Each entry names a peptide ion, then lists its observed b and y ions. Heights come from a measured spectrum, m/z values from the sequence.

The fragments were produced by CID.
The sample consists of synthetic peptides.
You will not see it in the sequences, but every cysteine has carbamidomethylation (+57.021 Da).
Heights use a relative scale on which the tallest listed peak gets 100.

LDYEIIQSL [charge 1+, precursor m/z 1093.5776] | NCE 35
347.193 2 y_3
392.182 2 b_3
460.277 9 y_4
521.224 38 b_4
573.361 7 y_5
634.308 100 b_5
702.403 12 y_6
747.392 98 b_6
865.467 5 y_7
875.451 97 b_7
962.483 74 b_8
980.494 2 y_8

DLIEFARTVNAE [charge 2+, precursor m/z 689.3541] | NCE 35
219.098 7 y_2
229.118 4 b_2
333.140 19 y_3
342.202 7 b_3
345.182 1 y_6++
423.229 1 b_7++
432.209 4 y_4
454.235 1 y_8++
471.245 8 b_4
518.757 1 y_9++
523.287 4 b_9++
533.257 9 y_5
575.299 15 y_10++
580.309 14 b_10++
615.828 100 b_11++
618.313 10 b_5
631.841 1 y_11++
760.395 16 y_7
845.452 16 b_7
907.463 17 y_8
946.499 12 b_8
1036.506 20 y_9
1045.568 57 b_9
1149.590 2 y_10
1159.611 21 b_10
1230.648 6 b_11
1262.674 1 y_11

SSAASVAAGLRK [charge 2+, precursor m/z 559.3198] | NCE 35
175.071 2 b_2
246.108 9 b_3
303.214 7 y_2
308.200 2 y_6++
317.146 8 b_4
357.735 3 y_7++
401.251 9 y_8++
404.178 5 b_5
416.298 9 y_3
436.769 19 y_9++
472.288 31 y_10++
473.319 46 y_4
486.267 6 b_11++
503.246 4 b_6
515.804 10 y_11++
544.357 54 y_5
574.283 3 b_7
615.394 100 y_6
645.320 2 b_8
702.342 1 b_9
714.462 37 y_7
801.494 51 y_8
815.426 2 b_10
872.531 14 y_9
943.568 6 y_10
971.527 12 b_11
1030.600 1 y_11

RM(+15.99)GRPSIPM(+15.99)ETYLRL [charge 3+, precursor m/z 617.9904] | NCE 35
181.086 1 b_3++
201.147 2 y_3++
259.137 24 b_4++
288.203 13 y_2
304.144 1 b_2
333.203 2 y_5++
351.179 20 b_6++
401.287 11 y_3
407.721 26 b_7++
456.248 9 b_8++
471.242 9 y_7++
517.266 31 b_4
519.768 100 y_8++
564.350 36 y_4
594.287 88 b_10++
619.826 1 y_10++
644.810 39 b_11++
665.398 94 y_5
668.352 23 y_11++
726.342 82 b_12++
746.403 4 y_12++
774.914 40 y_13++
782.884 80 b_13++
794.441 36 y_6
814.435 1 b_7
848.431 78 y_14++
860.935 17 b_14++
941.476 18 y_7
1038.529 57 y_8
1151.613 5 y_9
1187.566 3 b_10
1335.698 11 y_11

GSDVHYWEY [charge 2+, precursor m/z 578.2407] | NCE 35
182.081 28 y_1
260.088 1 b_3
311.124 9 y_2
330.143 1 b_6++
359.156 1 b_4
399.166 1 y_5++
423.182 3 b_7++
487.704 54 b_8++
496.215 16 b_5
497.203 7 y_3
506.214 2 y_7++
549.730 3 y_8++
659.278 6 b_6
660.266 5 y_4
797.325 4 y_5
845.358 47 b_7
896.394 1 y_6
974.400 100 b_8
1011.421 3 y_7

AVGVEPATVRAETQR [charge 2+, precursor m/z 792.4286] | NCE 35
228.134 1 b_3
303.178 1 y_2
327.203 1 b_4
404.225 13 y_3
430.241 1 y_7++
456.245 1 b_5
480.765 1 y_8++
516.283 1 y_9++
526.298 1 b_11++
533.268 3 y_4
553.298 1 b_6
564.810 100 y_10++
590.820 1 b_12++
604.305 8 y_5
624.335 1 b_7
629.331 3 y_11++
641.344 1 b_13++
678.865 2 y_12++
705.373 1 b_14++
707.376 7 y_13++
725.383 3 b_8
756.910 3 y_14++
760.406 2 y_6
824.451 1 b_9
859.474 1 y_7
960.522 1 y_8
980.552 4 b_10
1031.559 1 y_9
1051.589 2 b_11
1128.612 4 y_10
1180.632 16 b_12
1257.655 1 y_11
1281.680 1 b_13
1356.723 1 y_12
1409.738 7 b_14
1413.745 1 y_13

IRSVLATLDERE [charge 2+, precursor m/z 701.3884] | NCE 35
270.192 2 b_2
304.162 16 y_2
357.224 1 b_3
371.235 1 b_7++
417.204 1 y_7++
433.204 56 y_3
456.293 1 b_4
485.290 1 b_9++
548.231 2 y_4
569.377 3 b_5
627.862 8 b_11++
640.414 3 b_6
644.846 1 y_11++
661.315 2 y_5
741.462 2 b_7
762.363 3 y_6
833.400 6 y_7
854.546 3 b_8
946.484 5 y_8
969.573 100 b_9
1045.552 2 y_9
1098.615 6 b_10
1132.584 9 y_10
1254.716 1 b_11
1288.686 1 y_11

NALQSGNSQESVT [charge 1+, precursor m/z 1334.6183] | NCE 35
427.230 1 b_4
435.209 1 y_4
514.262 2 b_5
563.267 1 y_5
571.283 2 b_6
650.299 2 y_6
685.326 7 b_7
764.342 2 y_7
772.358 13 b_8
821.364 7 y_8
900.417 12 b_9
908.396 19 y_9
1029.460 38 b_10
1036.454 23 y_10
1116.492 18 b_11
1149.538 28 y_11
1215.560 100 b_12
1220.575 6 y_12